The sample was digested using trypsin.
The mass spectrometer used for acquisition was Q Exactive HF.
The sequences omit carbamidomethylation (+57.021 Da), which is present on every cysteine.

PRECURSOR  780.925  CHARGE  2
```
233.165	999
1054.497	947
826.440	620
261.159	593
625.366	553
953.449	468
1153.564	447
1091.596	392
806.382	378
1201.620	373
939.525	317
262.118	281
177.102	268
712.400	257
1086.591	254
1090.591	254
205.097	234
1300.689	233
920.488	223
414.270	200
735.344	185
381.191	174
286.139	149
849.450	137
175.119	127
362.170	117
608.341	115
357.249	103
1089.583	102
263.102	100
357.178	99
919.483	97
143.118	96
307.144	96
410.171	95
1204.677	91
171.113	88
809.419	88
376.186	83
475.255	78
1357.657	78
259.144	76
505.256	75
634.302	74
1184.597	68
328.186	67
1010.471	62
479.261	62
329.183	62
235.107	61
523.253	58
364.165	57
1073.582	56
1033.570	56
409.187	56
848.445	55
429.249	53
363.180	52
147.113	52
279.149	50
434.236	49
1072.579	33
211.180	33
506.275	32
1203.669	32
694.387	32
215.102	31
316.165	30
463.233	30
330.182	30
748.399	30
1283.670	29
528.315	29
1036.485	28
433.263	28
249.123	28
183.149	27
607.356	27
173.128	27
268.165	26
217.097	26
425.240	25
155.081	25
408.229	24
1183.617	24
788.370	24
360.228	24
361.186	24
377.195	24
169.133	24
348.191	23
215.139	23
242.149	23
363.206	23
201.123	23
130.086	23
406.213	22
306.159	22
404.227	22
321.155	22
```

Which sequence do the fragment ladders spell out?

At charge 2+, a precursor m/z of 780.925 gives a neutral mass of 1559.835 Da.

y fragments, read from the C-terminus, starting with one water and one proton (19.018):
y1 147.113: +128.095 = K
y3 357.249: +210.136 = a mass that would fit L/I + P
y4 414.270: +57.021 = G
y5 528.315: +114.045 = N
y6 625.366: +97.051 = P
y7 712.400: +87.034 = S
y8 826.440: +114.040 = N
y9 939.525: +113.085 = L/I
y10 1086.591: +147.066 = F
y11 1201.620: +115.029 = D
y12 1300.689: +99.069 = V
The whole peptide (MH+) lies 260.15 above the last y ion, matching a mass that would fit F + L/I

Beginning at a proton (1.007), read the b ions from the N-terminus:
b2 261.159: +260.152 = a mass that would fit F + L/I
b3 360.228: +99.069 = V
b4 475.255: +115.027 = D
b? 849.450: +374.195 = an open gap

From these steps alone: <260.152>VDFLNSPNG<210.136>K. L is written for L/I.

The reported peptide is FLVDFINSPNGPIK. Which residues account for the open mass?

FL weighs 260.152, for the gap of 260.152.
PI weighs 210.137, for the gap of 210.136.
The whole peptide comes to 1559.835 Da, against 1559.835 measured.

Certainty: 0.99
Fragment annotation: 147.11 (y1), 357.25 (y3), 414.27 (y4), 528.32 (y5), 625.37 (y6), 712.40 (y7), 826.44 (y8), 939.53 (y9), 1086.59 (y10), 1201.62 (y11), 1300.69 (y12), 261.16 (b2), 360.23 (b3), 475.26 (b4), 849.45 (b7), 130.09 (y1-NH3), 608.34 (y6-NH3), 694.39 (y7-H2O), 348.19 (y7-NH3^2+), 809.42 (y8-NH3), 1183.62 (y11-H2O), 1184.60 (y11-NH3), 1283.67 (y12-NH3), 233.17 (a2), 155.08 (int. GP), 215.10 (int. VD), 235.11 (int. DF-CO), 263.10 (int. DF), 268.17 (int. GPI), 328.19 (int. LVD), 362.17 (int. VDF), 376.19 (int. DFI), 479.26 (int. PNGPI)